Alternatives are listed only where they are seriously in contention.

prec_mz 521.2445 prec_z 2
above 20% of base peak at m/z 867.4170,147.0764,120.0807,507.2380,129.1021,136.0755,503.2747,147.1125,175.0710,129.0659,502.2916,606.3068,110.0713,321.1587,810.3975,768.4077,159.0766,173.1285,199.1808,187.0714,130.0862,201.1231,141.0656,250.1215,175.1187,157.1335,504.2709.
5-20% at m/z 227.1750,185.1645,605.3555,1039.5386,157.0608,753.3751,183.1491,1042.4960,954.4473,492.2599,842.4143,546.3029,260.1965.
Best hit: SSGGFVWACK (confidence 0.99)
Mods: none | Theoretical neutral mass: 1040.4750 Da | Share of listed intensity explained: 51% | Observed mass: 1040.474 Da | Stretches of unproven order: none
Explained peaks: [(120.08, "immonium F"), (129.10, "y1-H2O"), (130.09, "y1-NH3"), (147.08, "a2"), (147.11, "y1"), (157.06, "b2-H2O"), (175.07, "b2"), (250.12, "y2"), (321.16, "y3"), (507.24, "y4"), (606.31, "y5"), (753.38, "y6"), (810.40, "y7"), (867.42, "y8"), (954.45, "y9")]

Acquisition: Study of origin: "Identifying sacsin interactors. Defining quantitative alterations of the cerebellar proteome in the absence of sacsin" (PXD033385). The study covers Homo sapiens and Mus musculus. Mouse cerebellum lysed in 8 M urea, in-solution trypsin digestion, label-free nLC-ESI-MS/MS on Orbitrap Exploris 480; sacsin immunoprecipitation eluates from differentiated SH-SY5Y cells analysed on Q Exactive HF. Sample conditions: strain: C57BL/6; material: cerebellum; genotype: wild type; extract: whole tissue lysate (8 M urea); method: Orbitrap Exploris 480. Enzymatic digestion was performed using trypsin. MS/MS fragmentation: HCD.